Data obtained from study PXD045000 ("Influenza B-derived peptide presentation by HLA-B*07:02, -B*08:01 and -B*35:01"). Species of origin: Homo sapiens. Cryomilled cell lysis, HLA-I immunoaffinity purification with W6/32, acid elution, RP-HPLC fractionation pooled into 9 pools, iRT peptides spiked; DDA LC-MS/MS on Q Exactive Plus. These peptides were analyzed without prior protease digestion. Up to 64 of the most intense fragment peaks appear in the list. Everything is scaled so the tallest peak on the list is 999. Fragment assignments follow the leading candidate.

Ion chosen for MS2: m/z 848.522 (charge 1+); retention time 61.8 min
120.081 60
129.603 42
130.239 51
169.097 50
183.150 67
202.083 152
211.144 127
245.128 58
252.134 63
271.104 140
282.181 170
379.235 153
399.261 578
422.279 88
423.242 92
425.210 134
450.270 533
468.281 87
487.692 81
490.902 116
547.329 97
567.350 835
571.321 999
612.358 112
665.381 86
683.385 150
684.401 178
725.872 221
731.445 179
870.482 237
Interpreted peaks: 399.261: y4; 567.350: y6 +PA; 169.097: b2 +AP; 282.181: b3 +L; 379.235: b4 +P; 450.270: b5 +A; 547.329: b6 +P; 731.445: b8 +LA; 422.279: a5; 183.150: internal PL-CO; 211.144: internal PL
Plausible peptides: {"APLPAPLAV": "99%"}
Modifications: none
Calculated monoisotopic mass: 847.5167 Da
Intensity explained: 48%
Bonds covered: 6 of 8
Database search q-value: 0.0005
Taxon: Homo sapiens
Precursor neutral mass: 847.515 Da
Stretches of unproven order: A1-P2, L7-A8